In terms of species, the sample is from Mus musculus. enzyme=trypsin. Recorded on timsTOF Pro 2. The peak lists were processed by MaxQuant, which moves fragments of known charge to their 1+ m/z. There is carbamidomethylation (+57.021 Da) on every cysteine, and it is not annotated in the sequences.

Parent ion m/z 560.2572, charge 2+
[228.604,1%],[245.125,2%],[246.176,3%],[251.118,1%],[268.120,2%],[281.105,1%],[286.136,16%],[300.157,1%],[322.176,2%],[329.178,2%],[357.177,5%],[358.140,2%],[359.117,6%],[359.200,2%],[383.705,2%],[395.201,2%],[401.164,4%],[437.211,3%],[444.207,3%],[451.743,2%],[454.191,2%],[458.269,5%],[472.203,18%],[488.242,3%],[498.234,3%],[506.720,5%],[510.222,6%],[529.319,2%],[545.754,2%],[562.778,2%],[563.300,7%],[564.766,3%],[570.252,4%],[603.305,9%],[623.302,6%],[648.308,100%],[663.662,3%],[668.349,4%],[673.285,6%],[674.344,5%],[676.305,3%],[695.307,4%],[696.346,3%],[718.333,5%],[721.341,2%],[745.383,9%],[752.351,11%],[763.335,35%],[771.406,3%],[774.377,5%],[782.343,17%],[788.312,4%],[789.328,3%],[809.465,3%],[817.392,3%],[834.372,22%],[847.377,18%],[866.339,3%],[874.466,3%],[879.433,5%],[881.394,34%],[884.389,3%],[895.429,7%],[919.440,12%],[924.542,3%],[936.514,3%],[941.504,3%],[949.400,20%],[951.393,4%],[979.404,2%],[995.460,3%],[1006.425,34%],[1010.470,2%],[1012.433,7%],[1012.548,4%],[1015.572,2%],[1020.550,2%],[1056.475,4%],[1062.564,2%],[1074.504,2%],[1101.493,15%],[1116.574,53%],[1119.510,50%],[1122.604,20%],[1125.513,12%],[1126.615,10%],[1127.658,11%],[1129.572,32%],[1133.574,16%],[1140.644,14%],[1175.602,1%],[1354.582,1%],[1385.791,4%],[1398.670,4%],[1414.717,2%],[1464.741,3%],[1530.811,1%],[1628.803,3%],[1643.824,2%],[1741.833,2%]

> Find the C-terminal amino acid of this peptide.
Arginine (R).

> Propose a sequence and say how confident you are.
- LGDADPNFDR (99%)

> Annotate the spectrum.
b3 (286.136), a4 (329.178), b4 (357.177), internal GDAD (359.117), y3 (437.211), a5 (444.207), b5-H2O (454.191), b5 (472.203), y5 (648.308), y6 (763.335), y7 (834.372), y8 (949.400), y9 (1006.425), parent (1119.510)

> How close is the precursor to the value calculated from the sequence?
Expected m/z 560.2569; deviation +0.5 ppm.